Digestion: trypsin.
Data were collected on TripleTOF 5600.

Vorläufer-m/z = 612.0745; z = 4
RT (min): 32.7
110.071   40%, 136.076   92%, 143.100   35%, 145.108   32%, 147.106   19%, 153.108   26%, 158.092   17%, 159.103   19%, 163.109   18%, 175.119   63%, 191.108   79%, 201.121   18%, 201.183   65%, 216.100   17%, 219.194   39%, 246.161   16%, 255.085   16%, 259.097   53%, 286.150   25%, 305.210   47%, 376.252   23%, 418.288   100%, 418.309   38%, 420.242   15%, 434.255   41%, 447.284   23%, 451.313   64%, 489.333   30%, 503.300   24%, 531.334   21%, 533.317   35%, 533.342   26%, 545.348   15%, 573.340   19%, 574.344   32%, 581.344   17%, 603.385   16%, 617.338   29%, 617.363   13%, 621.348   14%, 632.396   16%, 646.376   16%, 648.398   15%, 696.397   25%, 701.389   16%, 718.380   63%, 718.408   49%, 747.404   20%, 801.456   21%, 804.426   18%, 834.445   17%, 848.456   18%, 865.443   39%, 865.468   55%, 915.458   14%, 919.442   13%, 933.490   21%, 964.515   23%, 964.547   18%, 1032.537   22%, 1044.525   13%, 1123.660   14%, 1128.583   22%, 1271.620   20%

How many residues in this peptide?
It has 20 residues.

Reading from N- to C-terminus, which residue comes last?
Arginine (R)

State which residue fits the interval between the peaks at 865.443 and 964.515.
The spacing comes out at 99.072. That corresponds to valine (V), residue mass 99.068.

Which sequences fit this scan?
  (+304.21)-IANDTNAGLGSYVFTNSIQR: 99%

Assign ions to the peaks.
175.12 y1; 503.30 y4; 617.34 y5; 718.38 y6; 865.44 y7; 964.52 y8; 1271.62 y11; 418.29 b1; 489.33 b2; 603.39 b3; 718.41 b4; 933.49 b6; 158.09 y1-NH3; 286.15 y2-NH3; 701.39 b4-NH3; 801.46 b5-H2O; 1044.53 b8-NH3; 136.08 imm. Y; 305.21 cleaved tag

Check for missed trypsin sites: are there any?
The peptide contains none.